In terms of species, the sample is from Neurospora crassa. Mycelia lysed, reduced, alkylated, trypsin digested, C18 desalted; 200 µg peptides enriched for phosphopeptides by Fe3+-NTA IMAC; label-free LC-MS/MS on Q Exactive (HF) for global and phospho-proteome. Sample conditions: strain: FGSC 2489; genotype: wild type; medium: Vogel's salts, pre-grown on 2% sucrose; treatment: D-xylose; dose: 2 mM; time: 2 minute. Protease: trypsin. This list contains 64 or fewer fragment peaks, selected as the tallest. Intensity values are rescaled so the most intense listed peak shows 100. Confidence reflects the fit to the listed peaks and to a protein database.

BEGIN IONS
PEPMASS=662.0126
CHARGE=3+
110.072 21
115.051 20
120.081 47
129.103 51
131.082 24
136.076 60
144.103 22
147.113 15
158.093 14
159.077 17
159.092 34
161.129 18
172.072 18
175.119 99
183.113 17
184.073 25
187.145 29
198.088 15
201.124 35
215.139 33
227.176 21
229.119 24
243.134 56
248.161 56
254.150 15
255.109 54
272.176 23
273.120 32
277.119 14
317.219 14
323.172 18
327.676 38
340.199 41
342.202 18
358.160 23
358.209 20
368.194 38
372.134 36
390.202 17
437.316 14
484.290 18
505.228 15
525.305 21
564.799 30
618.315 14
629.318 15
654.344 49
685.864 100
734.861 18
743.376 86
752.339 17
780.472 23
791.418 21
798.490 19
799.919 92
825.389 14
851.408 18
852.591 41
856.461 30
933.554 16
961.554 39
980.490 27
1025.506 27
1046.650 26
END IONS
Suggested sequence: GGGTLLDLEFLVDEHGRR
Posterior probability: 0.99
Other contenders: none close
Chemical formula: C86H138N26O28 | Theoretical neutral mass: 1983.0174 Da | Explained intensity: 60% | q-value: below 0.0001 | Organism: Neurospora crassa | Precursor neutral mass: 1983.016 Da | Residues the ladder does not order: F10-D13, H15-R17
Peak identities:
- 110.07: Imm-H
- 115.05: b2
- 120.08: Imm-F
- 131.08: internal GT-CO
- 158.09: y1-NH3
- 159.08: internal GT
- 172.07: b3
- 175.12: y1
- 187.15: internal TL-CO
- 201.12: internal LD-CO
- 215.14: internal TL
- 227.18: internal LL
- 229.12: internal LD
- 243.13: internal LE
- 255.11: b4-H2O
- 273.12: b4
- 277.12: internal EF
- 327.68: y5++
- 342.20: internal LLD
- 358.16: internal DLE
- 368.19: b5-H2O
- 390.20: internal LEF
- 505.23: internal DLEF
- 525.31: y4
- 564.80: y9++
- 629.32: y10++
- 654.34: y5
- 685.86: y11++
- 734.86: y12-NH3++
- 743.38: y12++
- 752.34: y6-NH3
- 799.92: y13++
- 851.41: y7-NH3
- 856.46: y14++